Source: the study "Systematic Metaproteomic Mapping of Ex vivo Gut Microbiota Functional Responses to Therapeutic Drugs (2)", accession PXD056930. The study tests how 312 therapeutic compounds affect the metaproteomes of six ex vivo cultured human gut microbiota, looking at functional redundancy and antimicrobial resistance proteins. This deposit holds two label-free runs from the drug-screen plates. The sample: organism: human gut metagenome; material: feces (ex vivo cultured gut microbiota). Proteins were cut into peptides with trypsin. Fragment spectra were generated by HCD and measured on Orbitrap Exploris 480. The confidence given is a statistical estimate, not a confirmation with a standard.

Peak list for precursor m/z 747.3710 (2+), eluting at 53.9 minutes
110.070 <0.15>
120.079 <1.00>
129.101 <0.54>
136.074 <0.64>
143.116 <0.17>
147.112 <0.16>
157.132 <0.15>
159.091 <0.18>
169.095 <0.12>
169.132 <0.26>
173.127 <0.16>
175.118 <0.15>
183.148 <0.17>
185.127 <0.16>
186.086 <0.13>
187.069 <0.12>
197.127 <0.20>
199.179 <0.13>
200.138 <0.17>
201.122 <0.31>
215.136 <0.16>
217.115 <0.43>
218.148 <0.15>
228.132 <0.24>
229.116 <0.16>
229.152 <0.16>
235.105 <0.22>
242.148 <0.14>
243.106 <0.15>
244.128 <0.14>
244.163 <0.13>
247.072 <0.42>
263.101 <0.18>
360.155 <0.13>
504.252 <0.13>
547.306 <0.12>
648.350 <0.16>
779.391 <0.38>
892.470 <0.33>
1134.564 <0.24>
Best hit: MDINQIMTSLEAK (very high, 99%)
PTMs: none
Monoisotopic mass: 1492.7266 Da
Mass error: +0.6 ppm
Intensity explained: 34%
Bond coverage: 8 of 12
Order taken from the database: M1-D2, N4-Q5, S9-E11
Labelled peaks: 147.112 = y1 | 218.148 = y2 | 547.306 = y5 | 648.350 = y6 | 779.391 = y7 | 892.470 = y8 | 1134.564 = y10 | 247.072 = b2 | 360.155 = b3 | 129.101 = y1-H2O | 200.138 = y2-H2O | 201.122 = y2-NH3